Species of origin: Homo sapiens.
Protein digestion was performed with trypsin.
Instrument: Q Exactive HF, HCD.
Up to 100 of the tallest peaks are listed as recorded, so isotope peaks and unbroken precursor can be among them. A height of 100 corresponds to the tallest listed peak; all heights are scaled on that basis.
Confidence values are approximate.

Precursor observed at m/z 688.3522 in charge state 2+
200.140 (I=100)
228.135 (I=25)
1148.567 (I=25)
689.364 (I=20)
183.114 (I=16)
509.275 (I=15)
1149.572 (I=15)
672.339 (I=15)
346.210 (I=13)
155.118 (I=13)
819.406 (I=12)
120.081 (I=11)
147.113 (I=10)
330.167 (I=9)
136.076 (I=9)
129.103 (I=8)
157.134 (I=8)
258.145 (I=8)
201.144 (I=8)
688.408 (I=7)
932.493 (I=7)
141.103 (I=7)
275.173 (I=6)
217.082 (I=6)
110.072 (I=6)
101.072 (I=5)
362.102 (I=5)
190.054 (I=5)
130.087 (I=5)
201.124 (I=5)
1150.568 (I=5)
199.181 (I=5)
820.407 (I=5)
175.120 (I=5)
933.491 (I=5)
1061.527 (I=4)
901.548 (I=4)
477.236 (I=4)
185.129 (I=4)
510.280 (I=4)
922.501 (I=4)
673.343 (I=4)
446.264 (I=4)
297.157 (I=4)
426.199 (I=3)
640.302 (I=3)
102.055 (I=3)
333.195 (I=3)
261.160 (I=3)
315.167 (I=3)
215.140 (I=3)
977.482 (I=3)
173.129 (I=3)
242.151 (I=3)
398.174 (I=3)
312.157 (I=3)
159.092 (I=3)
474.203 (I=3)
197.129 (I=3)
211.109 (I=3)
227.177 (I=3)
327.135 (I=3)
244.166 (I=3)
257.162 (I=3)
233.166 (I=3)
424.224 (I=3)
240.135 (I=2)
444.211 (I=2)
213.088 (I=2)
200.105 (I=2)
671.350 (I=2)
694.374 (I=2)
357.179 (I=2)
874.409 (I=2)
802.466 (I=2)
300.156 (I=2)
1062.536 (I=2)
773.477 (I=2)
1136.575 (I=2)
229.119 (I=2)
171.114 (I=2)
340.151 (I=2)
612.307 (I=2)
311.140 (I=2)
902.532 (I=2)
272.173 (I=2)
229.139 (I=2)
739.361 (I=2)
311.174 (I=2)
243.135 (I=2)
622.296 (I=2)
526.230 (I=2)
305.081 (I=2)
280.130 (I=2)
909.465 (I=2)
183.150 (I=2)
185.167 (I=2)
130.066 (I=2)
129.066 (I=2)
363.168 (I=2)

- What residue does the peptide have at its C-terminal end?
  Lysine, written K.

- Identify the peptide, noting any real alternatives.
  {"NISELFYYAQK": "high, 99%"}

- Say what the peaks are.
  200.140 a2 | 228.135 b2 | 1148.567 y9 | 183.114 internal-IS-H2O | 509.275 y4 | 1149.572 y9 iso1 | 672.339 y5 | 346.210 y3 | 819.406 y6 | 120.081 immonium F | 147.113 y1 | 330.167 internal-ISE | 136.076 immonium Y | 129.103 y1-H2O | 258.145 y2-NH3 | 201.144 a2 iso1 | 932.493 y7 | 275.173 y2 | 217.082 internal-SE | 101.072 immonium Q | 130.087 y1-NH3 | 201.124 internal-IS | 1150.568 y9 iso2 | 820.407 y6 iso1 | 933.491 y7 iso1 | 1061.527 y8 | 477.236 internal-SELF | 510.280 y4 iso1 | 673.343 y5 iso1 | 297.157 b3-H2O | 426.199 b4-H2O | 102.055 immonium E | 261.160 internal-LF | 315.167 b3 | 215.140 internal-EL-CO | 173.129 internal-IS-CO | 398.174 internal-YYA | 312.157 internal-ISE-H2O | 474.203 internal-FYY | 211.109 b2-NH3 | 327.135 internal-YY | 257.162 y2-H2O | 233.166 internal-LF-CO | 424.224 internal-LFY | 444.211 b4 | 200.105 internal-AQ | 1062.536 y8 iso1 | 311.140 internal-FY | 229.139 b2 iso1 | 243.135 internal-EL | 526.230 internal-YYAQ | 363.168 internal-YAQ